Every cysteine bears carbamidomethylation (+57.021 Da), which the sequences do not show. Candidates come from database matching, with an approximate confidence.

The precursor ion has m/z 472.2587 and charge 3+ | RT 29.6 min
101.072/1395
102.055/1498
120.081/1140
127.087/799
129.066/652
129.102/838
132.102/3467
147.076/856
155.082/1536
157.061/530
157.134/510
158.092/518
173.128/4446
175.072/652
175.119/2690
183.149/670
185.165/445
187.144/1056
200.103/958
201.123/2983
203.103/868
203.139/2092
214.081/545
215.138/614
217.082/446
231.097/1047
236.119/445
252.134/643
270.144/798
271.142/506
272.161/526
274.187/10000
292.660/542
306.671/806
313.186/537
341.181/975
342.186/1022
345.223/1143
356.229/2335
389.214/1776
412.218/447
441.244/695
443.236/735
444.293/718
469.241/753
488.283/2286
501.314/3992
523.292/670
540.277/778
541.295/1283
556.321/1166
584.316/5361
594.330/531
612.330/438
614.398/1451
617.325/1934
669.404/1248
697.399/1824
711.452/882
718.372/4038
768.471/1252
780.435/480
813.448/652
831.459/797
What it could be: {"RGQELLTEVDVR": "confident"}
Mods: none
Calculated monoisotopic mass: 1413.7576 Da
Precursor error: -2.3 ppm
Bond coverage: 9 of 11
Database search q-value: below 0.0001
Assigned peaks:
101.072  immonium Q
102.055  immonium E
158.092  y1-NH3
175.119  y1
236.119  b4++
274.187  y2
292.660  b5++
342.186  b3
389.214  y3
488.283  y4
556.321  a5
584.316  b5
617.325  y5
669.404  a6
697.399  b6
718.372  y6
780.435  b7-H2O
813.448  y7-H2O
831.459  y7
Apparently also in the isolation window: SSGPLGVGLR (2+, m/z 471.77): b2 175.072, y3 345.223, y4 444.293, y5 501.314, y6 614.398, y7 711.452, y8 768.471

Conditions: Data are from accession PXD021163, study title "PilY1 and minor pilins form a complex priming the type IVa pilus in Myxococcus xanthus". The biological material was derived from Myxococcus xanthus DK 1622. Digestion: trypsin. Spectra were acquired on Q Exactive.